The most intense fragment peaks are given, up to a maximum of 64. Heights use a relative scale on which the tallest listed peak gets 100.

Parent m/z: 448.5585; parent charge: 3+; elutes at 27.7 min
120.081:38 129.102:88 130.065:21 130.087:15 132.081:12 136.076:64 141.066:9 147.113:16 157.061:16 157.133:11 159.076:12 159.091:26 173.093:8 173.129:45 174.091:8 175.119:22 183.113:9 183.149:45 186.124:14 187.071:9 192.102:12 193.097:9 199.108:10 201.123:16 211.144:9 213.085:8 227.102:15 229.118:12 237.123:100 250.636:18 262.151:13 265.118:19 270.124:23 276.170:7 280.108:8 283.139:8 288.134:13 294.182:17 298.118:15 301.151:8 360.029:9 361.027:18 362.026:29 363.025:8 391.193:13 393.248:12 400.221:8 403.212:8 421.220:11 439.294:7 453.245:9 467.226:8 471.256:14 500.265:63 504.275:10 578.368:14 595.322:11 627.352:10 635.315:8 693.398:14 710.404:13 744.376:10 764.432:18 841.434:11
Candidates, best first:
  TYEWADGKVFK | 99%
Mods: none; Molecular formula: C64H90N14O18; Monoisotopic mass: 1342.6558 Da; Precursor error: -1.5 ppm; Cleavages seen: 7 of 10; From protein: Elongation factor 1-gamma 1 (AA0117_g4441, A0A4V1WSC1); Residues the ladder does not order: T1-Y2, E3-W4, G7-K8
Peak labels:
120.081 → imm(F)
129.102 → y1-H2O
130.087 → y1-NH3
136.076 → imm(Y)
147.113 → y1
159.091 → imm(W)
237.123 → a2
265.118 → b2
276.170 → y2-H2O
294.182 → y2
301.151 → int. DGK
393.248 → y3
400.221 → int. DGKV
578.368 → y5
693.398 → y6
764.432 → y7

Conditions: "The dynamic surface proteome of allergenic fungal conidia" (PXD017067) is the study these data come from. Sample conditions: organism: Alternaria alternata; material: resting conidia. Peptides were generated by digestion with trypsin. Instrument | Q Exactive.